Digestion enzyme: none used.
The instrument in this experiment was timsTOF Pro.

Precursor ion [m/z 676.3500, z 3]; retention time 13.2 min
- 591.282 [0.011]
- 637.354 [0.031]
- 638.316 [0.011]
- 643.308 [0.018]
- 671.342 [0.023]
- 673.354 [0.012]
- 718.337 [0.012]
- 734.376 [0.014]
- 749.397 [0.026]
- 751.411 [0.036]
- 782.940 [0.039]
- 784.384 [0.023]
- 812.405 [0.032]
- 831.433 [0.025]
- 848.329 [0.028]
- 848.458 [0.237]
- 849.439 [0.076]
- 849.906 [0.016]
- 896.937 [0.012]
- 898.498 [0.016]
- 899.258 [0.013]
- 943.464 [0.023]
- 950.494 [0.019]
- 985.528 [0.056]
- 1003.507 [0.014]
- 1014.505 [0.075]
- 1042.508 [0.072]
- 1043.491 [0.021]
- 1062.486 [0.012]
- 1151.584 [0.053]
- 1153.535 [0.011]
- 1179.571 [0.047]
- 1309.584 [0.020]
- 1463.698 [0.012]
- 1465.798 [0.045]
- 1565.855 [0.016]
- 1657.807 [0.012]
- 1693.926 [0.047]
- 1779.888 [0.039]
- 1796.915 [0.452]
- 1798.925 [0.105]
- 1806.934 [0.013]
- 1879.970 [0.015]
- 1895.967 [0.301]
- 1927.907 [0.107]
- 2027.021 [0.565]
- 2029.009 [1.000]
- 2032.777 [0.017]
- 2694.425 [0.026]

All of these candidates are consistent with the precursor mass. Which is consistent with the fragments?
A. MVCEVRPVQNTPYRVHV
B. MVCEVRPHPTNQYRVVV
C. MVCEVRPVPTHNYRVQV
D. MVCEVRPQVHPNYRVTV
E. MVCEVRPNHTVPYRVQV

Candidate D: MVCEVRPQVHPNYRVTV. Matched fragment ions of the b and y series: 8 for A, 6 for B, 6 for C, 12 for D and 6 for E.

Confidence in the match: 0.99
Ions assigned: 2027.021 = prec, 1796.915 = y15, 1895.967 = y16, 848.458 = y7, 1042.508 = b9, 985.528 = y8, 1151.584 = a10, 1693.926 = y14, 1179.571 = b10, 1465.798 = y12, 782.940 = y13(2+), 1779.888 = y15-NH3, 751.411 = y6, 831.433 = y7-NH3, 943.464 = b8, 734.376 = y6-NH3, 718.337 = b6